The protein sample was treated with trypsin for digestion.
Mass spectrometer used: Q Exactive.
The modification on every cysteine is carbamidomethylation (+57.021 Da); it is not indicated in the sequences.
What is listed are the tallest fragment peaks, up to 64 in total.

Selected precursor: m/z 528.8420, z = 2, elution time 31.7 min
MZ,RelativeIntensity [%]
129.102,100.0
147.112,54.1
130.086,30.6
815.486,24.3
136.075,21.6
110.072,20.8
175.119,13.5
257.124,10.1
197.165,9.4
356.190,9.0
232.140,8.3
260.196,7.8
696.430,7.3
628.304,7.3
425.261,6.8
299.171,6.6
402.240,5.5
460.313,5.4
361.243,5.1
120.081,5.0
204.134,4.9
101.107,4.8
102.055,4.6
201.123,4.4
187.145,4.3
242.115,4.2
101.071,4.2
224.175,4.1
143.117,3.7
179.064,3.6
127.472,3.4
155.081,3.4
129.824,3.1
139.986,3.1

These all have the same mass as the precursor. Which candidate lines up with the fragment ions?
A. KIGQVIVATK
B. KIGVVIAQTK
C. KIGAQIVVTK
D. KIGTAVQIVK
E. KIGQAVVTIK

The answer is E. b and y ion matches: 2 for A, 2 for B, 2 for C, 2 for D and 6 for E.

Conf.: 99%
Fragment assignments:
- y1-H2O, 129.102
- y1, 147.112
- y1-NH3, 130.086
- y8, 815.486
- int. GQA, 257.124
- int. GQAV, 356.190
- y2, 260.196
- b7, 696.430
- int. IGQ, 299.171
- y4, 460.313
- y3, 361.243
- a1, 101.107
- imm. Q, 101.071
- b2-H2O, 224.175